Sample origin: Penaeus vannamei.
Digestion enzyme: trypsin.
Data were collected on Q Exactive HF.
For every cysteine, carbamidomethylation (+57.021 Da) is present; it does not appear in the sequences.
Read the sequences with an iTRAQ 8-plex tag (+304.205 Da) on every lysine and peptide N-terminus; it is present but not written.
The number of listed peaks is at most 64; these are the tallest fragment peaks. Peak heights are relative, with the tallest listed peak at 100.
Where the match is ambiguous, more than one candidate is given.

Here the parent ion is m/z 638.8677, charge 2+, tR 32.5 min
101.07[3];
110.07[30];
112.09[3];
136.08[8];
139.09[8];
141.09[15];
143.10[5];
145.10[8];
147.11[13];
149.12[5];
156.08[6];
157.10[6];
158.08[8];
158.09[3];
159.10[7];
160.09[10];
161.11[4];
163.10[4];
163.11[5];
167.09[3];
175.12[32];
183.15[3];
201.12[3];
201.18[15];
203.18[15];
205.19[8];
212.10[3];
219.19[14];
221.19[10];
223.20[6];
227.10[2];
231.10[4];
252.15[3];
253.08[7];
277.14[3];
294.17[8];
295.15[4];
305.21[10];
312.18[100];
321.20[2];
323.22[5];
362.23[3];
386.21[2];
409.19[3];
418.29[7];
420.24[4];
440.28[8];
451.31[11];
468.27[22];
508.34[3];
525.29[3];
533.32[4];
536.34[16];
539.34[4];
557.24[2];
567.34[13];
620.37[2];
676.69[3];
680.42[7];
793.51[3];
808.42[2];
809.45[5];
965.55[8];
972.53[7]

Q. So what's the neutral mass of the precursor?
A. 1275.721 Da, i.e. (m/z − 1.00728) × 2.

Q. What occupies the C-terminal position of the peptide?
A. Arginine, i.e. R.

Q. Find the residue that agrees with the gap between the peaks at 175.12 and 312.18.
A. Here the gap is 137.06, a match for histidine (H) with its residue mass of 137.06.

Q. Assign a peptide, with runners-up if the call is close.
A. YVILGN(deam)HR, probability 99%

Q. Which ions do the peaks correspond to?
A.
- H immonium, 110.07
- R-NH3 immonium, 112.09
- Y immonium, 136.08
- y1-NH3+, 158.09
- y1+, 175.12
- y2-H2O+, 294.17
- y2-NH3+, 295.15
- y2+, 312.18
- y3-H2O+, 409.19
- a1+, 440.28
- b1+, 468.27
- b2+, 567.34
- b3+, 680.42
- b4+, 793.51
- y7+, 809.45
- b6+, 965.55

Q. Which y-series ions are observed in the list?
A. y1, y2 and y7.